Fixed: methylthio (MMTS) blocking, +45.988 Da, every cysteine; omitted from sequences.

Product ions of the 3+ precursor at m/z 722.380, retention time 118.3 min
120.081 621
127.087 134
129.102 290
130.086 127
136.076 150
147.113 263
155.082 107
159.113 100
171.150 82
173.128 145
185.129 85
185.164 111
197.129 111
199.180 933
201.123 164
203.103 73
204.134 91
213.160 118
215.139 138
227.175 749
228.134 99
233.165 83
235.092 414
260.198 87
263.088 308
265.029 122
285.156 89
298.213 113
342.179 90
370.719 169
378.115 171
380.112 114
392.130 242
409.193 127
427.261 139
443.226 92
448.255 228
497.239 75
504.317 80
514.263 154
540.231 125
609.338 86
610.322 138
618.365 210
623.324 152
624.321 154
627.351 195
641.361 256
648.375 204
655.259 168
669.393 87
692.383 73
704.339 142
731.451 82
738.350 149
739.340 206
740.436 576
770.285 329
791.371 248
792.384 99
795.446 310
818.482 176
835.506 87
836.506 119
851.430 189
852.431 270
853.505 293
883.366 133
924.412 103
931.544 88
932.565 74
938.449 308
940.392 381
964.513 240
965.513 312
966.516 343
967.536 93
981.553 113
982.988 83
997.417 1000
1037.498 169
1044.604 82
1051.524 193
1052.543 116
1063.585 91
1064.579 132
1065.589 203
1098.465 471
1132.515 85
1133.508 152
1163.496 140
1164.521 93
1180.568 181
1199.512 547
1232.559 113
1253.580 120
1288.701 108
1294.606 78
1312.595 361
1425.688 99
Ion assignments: y1 +K (147.113); y2 +L (260.198); y3 +C (409.193); y4 +M (540.231); y5 +D (655.259); y6 +D (770.285); y7 +I (883.366); y8 +G (940.392); y9 +G (997.417); y10 +T (1098.465); y11 +T (1199.512); y12 +L (1312.595); y13 +I (1425.688); b2 +IL (227.175); b3 +A (298.213); b7 (641.361); b8 +V (740.436); b9 +I (853.505); y1-H2O (129.102); y1-NH3 (130.086); y13-H2O++ (704.339); b9-H2O (835.506); a2 (199.180); GGI internal (228.134); ANV internal (285.156); GANV internal (342.179)
First choice: ILATGANVILTTGGIDDMCLK [90%]
Explained intensity: 41%; Bonds covered: 16 of 20; Protein: T-complex protein 1 subunit alpha (Tcp1, P28480)

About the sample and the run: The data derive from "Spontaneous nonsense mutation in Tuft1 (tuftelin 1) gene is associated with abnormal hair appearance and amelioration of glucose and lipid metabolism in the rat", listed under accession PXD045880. organism=Rattus norvegicus. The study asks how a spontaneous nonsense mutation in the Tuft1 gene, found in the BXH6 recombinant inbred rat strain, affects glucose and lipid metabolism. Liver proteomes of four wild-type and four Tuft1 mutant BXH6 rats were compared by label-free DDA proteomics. Sample details: strain: BXH6 recombinant inbred; material: liver; genotype: Tuft1 nonsense mutant. Protein cleavage by trypsin. The instrument in this experiment was Orbitrap Exploris 480; ions were fragmented by HCD.